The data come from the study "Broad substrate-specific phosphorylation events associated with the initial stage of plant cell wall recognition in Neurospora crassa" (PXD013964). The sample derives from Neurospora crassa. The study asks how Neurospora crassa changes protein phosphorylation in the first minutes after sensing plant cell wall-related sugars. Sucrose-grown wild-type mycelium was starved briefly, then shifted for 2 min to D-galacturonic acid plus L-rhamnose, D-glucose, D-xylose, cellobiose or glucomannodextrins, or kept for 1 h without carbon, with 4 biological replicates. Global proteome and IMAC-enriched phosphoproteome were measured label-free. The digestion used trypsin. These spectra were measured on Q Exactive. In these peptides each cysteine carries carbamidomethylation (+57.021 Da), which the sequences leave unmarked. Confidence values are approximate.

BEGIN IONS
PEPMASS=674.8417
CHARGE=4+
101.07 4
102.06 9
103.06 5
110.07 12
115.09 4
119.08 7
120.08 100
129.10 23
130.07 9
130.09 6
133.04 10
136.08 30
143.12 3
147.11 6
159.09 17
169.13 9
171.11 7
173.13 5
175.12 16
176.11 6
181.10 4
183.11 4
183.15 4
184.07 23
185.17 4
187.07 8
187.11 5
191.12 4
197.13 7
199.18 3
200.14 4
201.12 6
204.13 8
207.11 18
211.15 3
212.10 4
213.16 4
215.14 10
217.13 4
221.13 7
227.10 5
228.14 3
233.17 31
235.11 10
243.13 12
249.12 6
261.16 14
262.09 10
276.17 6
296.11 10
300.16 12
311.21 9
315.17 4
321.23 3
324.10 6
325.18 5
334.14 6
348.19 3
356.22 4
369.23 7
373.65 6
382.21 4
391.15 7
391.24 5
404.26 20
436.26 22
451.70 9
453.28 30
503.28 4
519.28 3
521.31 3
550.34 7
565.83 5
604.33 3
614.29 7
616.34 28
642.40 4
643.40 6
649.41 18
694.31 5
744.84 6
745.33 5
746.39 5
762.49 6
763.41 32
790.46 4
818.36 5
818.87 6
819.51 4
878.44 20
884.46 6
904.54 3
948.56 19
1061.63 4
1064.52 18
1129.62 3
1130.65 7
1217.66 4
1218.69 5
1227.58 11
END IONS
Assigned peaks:
ion	m/z
y1	175.12
y2	276.17
y3	404.26
y4	519.28
y5	616.34
y6	763.41
y6++	382.21
y7	878.44
y8	1064.52
y9	1227.58
y9++	614.29
y10++	694.31
y11++	744.84
y12++	818.36
b4	453.28
b5	550.34
b6	649.41
b7	762.49
b8	819.51
b9	948.56
b10	1061.63
y5-NH3++	300.16
y6-NH3	746.39
b3-H2O	321.23
b4-NH3	436.26
LG-CO internal	143.12
PV-CO internal	169.13
LG internal	171.11
PL-CO internal	183.15
VL-CO internal	185.17
GE internal	187.07
PV internal	197.13
LN-CO internal	200.14
PL internal	211.15
NP internal	212.10
VL internal	213.16
EI-CO internal	215.14
FT-CO internal	221.13
LN internal	228.14
IF-CO internal	233.17
EI internal	243.13
FT internal	249.12
IF internal	261.16
TC internal	262.09
CY-CO internal	296.11
CY internal	324.10
PLN internal	325.18
PLNPV internal	521.31
immonium E	102.06
immonium F	120.08
immonium C(cam)	133.04
immonium Y	136.08
immonium W	159.09
y12++ iso1	818.87
Potential peptides:
  KPLNPVLGEIFTCYWDFPDKTR, probability 99%
Modified residues: only the fixed ones | Molecular formula: C126H186N30O34S | Calculated monoisotopic mass: 2695.3468 Da | Share of listed intensity explained: 69% | Bonds covered: 18 of 21 | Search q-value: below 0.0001 | Protein: Oxysterol-binding protein (NCU03258, Q7RW03) | Species: Neurospora crassa | Precursor neutral mass: 2695.338 Da | Order not shown by the fragments: K1-N4